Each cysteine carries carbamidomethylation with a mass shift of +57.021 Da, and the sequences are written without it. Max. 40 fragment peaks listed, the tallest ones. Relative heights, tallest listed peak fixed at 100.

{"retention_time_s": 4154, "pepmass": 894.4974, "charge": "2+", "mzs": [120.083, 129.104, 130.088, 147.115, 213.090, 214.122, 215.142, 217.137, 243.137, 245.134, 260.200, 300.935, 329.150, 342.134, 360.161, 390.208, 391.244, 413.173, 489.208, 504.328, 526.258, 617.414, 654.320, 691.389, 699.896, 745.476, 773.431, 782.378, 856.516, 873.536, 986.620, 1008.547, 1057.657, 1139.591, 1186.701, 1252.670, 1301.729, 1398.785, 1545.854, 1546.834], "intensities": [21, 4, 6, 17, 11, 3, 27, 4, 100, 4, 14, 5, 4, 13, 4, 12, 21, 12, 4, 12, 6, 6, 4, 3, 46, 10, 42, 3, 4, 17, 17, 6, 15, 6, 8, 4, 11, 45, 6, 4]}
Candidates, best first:
* IEFPDEALQQLLMIK - 0.99
Chemical formula: C82H134N18O24S; Calculated monoisotopic mass: 1786.9539 Da; Explained intensity: 93%; Cleavages seen: 13 of 14; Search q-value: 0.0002; Protein: GntR family transcriptional regulator (gmuR, A0A1D2KFS1); Protein's organism: Brochothrix thermosphacta; Neutral mass: 1786.980 Da; Residues whose order the peaks leave open: I1-E2
Assigned peaks:
  120.083 Imm-F
  129.104 y1-H2O
  130.088 y1-NH3
  147.115 y1
  213.090 int PD
  215.142 a2
  217.137 int FP-CO
  243.137 b2
  245.134 int FP
  260.200 y2
  342.134 int PDE
  360.161 int FPD
  390.208 b3
  391.244 y3
  413.173 int PDEA
  489.208 int EFPD
  504.328 y4
  526.258 int PDEAL
  617.414 y5
  654.320 int PDEALQ
  691.389 y12-NH3(2+)
  699.896 y12(2+)
  745.476 y6
  773.431 y13(2+)
  873.536 y7
  986.620 y8
  1057.657 y9
  1186.701 y10
  1301.729 y11
  1398.785 y12
  1545.854 y13

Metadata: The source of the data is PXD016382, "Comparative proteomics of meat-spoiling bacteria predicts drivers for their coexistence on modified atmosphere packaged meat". Recorded for this sample: material: bacterial cells; medium: meat simulation medium; time: exponential growth phase. Protease for the digest: trypsin. Data were collected with HCD fragmentation on Q Exactive HF-X.